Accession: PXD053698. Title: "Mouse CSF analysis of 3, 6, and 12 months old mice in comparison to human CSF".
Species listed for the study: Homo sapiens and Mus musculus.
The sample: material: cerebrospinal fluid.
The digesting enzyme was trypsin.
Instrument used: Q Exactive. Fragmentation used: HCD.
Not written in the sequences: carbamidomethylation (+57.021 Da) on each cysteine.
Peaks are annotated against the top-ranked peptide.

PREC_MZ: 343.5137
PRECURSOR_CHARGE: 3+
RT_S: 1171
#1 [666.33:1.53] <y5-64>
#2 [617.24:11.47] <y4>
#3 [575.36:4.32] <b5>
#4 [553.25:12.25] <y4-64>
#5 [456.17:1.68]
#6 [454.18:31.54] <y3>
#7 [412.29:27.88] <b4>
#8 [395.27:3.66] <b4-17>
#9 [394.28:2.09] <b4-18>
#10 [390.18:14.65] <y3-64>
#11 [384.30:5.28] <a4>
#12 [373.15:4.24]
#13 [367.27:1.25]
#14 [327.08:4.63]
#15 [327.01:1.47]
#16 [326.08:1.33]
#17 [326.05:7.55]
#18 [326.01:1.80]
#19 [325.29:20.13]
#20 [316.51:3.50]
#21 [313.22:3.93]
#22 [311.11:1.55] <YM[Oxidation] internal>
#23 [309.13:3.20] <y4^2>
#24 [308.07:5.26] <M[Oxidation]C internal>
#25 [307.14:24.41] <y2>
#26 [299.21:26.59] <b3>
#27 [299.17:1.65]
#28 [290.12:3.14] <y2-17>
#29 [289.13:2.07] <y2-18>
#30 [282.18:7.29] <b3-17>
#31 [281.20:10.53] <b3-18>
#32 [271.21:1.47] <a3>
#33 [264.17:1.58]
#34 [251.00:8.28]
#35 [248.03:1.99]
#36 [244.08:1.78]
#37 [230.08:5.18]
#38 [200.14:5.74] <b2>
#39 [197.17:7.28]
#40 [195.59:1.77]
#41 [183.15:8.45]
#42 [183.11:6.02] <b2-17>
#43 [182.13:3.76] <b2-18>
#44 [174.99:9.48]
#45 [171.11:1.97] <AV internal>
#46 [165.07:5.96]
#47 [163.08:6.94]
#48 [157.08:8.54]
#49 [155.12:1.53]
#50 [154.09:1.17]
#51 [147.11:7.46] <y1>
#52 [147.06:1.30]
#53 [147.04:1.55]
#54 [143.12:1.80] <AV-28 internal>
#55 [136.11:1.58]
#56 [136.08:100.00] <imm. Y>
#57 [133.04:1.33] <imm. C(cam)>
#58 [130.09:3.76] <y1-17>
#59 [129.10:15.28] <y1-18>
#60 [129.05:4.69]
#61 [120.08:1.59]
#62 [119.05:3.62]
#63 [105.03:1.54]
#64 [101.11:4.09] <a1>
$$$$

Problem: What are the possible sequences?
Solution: KAVLYM[Oxidation]CK (confidence 0.99)